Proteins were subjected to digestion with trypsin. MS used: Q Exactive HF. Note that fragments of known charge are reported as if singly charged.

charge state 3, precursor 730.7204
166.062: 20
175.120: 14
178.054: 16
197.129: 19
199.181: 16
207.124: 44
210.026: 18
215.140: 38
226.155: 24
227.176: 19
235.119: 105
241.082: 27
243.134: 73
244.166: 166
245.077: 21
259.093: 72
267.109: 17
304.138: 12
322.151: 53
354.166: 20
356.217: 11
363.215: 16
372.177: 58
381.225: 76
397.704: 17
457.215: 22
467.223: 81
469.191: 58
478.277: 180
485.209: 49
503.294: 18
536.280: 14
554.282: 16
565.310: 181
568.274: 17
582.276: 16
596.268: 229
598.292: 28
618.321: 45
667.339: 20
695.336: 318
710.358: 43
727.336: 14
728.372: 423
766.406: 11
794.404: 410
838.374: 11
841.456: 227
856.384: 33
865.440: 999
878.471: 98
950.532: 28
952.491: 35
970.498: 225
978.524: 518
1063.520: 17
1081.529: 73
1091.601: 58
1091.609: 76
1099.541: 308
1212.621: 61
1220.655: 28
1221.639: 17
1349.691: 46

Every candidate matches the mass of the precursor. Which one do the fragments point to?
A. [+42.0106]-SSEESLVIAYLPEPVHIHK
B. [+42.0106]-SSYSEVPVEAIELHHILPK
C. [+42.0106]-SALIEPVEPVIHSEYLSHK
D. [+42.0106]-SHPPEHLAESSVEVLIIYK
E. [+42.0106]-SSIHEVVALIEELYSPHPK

Candidate E. b and y ions with a match: 0 for A, 1 for B, 2 for C, 1 for D and 19 for E.

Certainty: 99%
Fragment matches:
244.166,y2 +PK
381.225,y3 +H
478.277,y4 +P
565.310,y5 +S
728.372,y6 +Y
841.456,y7 +L
970.498,y8 +E
1099.541,y9 +E
1212.621,y10 +I
467.223,b4
596.268,b5 +E
695.336,b6 +V
794.404,b7 +V
397.704,b7(2+)
865.440,b8 +A
978.524,b9 +L
1091.609,b10 +I
1220.655,b11 +E
1349.691,b12 +E
226.155,y2-H2O
363.215,y3-H2O
710.358,y6-H2O
952.491,y8-H2O
1081.529,y9-H2O
568.274,a5
667.339,a6
766.406,a7
950.532,a9
199.181,internal LI-CO
207.124,internal PH-CO
215.140,internal IE-CO
227.176,internal LI
235.119,internal PH
241.082,internal EE-H2O
243.134,internal IE
259.093,internal EE
267.109,internal HE
304.138,internal SPH-H2O
322.151,internal SPH
354.166,internal IEE-H2O
356.217,internal LIE
372.177,internal IEE